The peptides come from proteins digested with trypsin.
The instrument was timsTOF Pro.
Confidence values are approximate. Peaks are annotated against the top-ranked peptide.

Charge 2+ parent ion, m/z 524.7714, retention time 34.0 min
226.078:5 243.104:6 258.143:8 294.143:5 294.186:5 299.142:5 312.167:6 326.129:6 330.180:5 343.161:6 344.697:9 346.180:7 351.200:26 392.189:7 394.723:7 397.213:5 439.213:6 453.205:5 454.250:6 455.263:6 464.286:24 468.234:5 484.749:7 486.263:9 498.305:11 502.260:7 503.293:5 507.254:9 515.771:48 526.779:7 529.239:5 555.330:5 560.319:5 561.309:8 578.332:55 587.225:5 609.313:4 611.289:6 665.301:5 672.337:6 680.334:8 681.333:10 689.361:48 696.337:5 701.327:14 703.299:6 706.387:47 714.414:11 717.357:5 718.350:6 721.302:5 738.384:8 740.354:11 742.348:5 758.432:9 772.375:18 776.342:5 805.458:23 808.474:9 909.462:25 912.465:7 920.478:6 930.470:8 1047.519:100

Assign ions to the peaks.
[(578.332, "y5+"), (515.771, "precursor-H2O++"), (689.361, "y6-NH3+"), (706.387, "y6+"), (351.200, "y3+"), (464.286, "y4+"), (805.458, "y7+"), (681.333, "b6-NH3+"), (561.309, "y5-NH3+"), (680.334, "b6-H2O+"), (394.723, "y7-NH3++"), (326.129, "b3-NH3+"), (920.478, "y8+"), (343.161, "b3+"), (455.263, "int. VQNL"), (453.205, "b4-H2O+"), (226.078, "b2-H2O+"), (294.186, "y2+")]

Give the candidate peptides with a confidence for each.
QDVQNLGFK
Posterior probability: 0.99

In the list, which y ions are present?
y2, y3, y4, y5, y6, y7 and y8.

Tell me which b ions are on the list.
b3.

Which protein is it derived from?
Large ribosomal subunit protein bL9 (rplI, A5FE75), residues 7 to 15.

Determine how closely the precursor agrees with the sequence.
Calculation gives m/z 524.7747, hence an error of -6.3 ppm.